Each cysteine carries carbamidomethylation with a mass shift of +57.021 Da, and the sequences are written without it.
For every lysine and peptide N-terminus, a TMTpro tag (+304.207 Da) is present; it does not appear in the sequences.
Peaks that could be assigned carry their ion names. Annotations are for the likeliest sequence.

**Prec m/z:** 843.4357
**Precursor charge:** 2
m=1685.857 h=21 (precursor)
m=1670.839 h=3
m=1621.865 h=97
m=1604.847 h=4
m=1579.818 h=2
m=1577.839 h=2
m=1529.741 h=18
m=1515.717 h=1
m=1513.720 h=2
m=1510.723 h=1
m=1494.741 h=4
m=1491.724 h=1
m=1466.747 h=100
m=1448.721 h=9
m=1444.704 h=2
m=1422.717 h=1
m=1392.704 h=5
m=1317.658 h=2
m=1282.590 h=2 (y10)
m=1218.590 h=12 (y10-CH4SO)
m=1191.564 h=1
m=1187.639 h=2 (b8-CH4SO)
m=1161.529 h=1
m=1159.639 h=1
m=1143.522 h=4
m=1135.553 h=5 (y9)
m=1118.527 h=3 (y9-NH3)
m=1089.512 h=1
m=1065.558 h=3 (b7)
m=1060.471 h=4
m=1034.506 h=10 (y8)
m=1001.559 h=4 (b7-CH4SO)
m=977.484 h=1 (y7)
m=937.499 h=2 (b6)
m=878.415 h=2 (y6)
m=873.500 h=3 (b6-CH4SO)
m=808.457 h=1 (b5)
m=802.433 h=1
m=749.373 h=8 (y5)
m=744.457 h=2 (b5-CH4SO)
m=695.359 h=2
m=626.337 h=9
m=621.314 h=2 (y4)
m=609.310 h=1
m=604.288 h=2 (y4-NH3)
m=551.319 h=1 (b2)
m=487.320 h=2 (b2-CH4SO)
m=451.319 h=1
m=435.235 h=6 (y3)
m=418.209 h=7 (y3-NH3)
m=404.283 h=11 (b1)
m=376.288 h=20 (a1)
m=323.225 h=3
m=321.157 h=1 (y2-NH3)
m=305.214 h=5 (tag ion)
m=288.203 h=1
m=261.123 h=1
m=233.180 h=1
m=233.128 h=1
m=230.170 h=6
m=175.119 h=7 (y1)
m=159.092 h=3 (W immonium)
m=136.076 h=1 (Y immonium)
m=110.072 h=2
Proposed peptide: VM[Oxidation]TGVEQWPYR, 0.99
Modifications: oxidation on M2 | Precursor error: +0.0 ppm | Explained intensity: 33% | Bond coverage: 9 of 10 | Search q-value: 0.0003 | Neutral mass: 1684.857 Da

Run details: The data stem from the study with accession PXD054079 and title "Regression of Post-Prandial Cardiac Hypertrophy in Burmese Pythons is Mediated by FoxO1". Sample source (organism): Python bivittatus. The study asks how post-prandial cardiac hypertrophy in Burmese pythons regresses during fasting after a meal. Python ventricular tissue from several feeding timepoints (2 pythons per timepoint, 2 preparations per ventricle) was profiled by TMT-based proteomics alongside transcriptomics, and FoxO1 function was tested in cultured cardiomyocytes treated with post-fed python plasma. Recorded for this sample: material: heart ventricle tissue; mixed: pooled feeding timepoints (TMT multiplex). The protease used was trypsin. The mass spectrometer used for acquisition was Q Exactive HF-X. The peak lists were processed by MaxQuant, which moves fragments of known charge to their 1+ m/z.